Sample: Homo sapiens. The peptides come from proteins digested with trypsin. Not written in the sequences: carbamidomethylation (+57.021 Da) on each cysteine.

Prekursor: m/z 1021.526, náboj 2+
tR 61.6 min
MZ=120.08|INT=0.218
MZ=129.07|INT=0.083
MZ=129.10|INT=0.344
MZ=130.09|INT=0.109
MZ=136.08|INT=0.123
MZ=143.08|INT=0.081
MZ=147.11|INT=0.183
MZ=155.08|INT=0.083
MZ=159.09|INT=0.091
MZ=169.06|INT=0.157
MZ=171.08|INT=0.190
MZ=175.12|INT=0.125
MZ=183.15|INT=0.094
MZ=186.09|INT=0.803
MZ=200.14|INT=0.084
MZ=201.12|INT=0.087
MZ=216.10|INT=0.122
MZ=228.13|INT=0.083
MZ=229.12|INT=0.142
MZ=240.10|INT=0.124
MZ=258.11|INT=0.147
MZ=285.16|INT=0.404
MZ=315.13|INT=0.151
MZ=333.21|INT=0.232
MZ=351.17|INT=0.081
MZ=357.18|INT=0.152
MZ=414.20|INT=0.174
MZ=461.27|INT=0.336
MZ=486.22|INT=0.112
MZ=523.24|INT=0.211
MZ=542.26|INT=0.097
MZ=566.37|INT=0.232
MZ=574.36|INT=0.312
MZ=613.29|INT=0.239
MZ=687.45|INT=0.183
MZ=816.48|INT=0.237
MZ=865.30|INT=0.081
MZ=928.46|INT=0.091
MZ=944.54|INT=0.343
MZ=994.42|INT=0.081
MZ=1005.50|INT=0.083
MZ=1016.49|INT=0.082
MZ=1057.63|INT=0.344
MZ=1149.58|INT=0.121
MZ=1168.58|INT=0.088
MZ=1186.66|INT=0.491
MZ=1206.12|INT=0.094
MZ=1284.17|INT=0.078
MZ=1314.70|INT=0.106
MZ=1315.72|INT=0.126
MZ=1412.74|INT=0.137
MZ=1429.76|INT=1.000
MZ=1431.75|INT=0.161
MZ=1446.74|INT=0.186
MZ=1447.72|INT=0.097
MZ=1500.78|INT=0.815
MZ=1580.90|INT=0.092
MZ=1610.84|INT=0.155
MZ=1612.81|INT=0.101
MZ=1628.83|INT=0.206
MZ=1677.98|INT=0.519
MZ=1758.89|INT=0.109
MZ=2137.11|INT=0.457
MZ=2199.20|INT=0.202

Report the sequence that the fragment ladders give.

The precursor sits at m/z 1021.526 with charge 2+, so the neutral mass is 2041.037 Da.

y series from the C-terminal end, starting value H2O + H+ (19.018):
y1 147.11: +128.09 = K
y3 333.21: +186.10 = a gap that could be S + V
y4 461.27: +128.06 = Q
y5 574.36: +113.09 = L/I
y6 687.45: +113.09 = L/I
y7 816.48: +129.03 = E
y8 944.54: +128.06 = Q
y9 1057.63: +113.09 = L/I
y10 1186.66: +129.03 = E
y11 1315.72: +129.06 = a gap consistent with E
y12 1429.76: +114.04 = N
y13 1500.78: +71.02 = A
y14 1628.83: +128.05 = Q
Final y -> MH+: 413.21 = a gap (residues unknown)

b ladder from the N-terminus, baseline proton = 1.007:
b2 186.09: +185.08 = a gap that could be A + N, or G + Q
b3 285.16: +99.07 = V
b4 414.20: +129.04 = E
b5 542.26: +128.06 = Q
b6 613.29: +71.03 = A

Reading, N- to C-terminus: [185.08]VEQAN[129.06]ELQELLQ[186.10]K (unresolved stretches are given as masses). L is written for L/I.

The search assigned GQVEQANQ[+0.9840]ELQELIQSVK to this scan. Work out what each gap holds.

Gap 185.08 -> GQ (185.080)
Gap 129.06 -> Q[+0.9840] (129.043)
Gap 186.10 -> SV (186.100)
Peptide mass: 2041.033 Da (calculated).

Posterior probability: 95%
Labelled peaks: 1429.76 (y12), 1500.78 (y13), 186.09 (b2), 1186.66 (y10), 285.16 (b3), 129.10 (y1-H2O), 1057.63 (y9), 944.54 (y8), 461.27 (y4), 574.36 (y5), 613.29 (b6), 816.48 (y7), 333.21 (y3), 1628.83 (y14), 147.11 (y1), 687.45 (y6), 414.20 (b4), 169.06 (b2-NH3), 1610.84 (y14-H2O), 357.18 (QVE internal), 315.13 (ANQ[+0.9840] internal), 258.11 (EQ internal), 229.12 (VE internal), 1412.74 (y12-NH3), 1315.72 (y11), 240.10 (EQ-H2O internal), 216.10 (QS internal), 486.22 (NQ[+0.9840]EL internal), 130.09 (y1-NH3), 542.26 (b5), 201.12 (VE-CO internal), 200.14 (QV-CO internal), 228.13 (QV internal)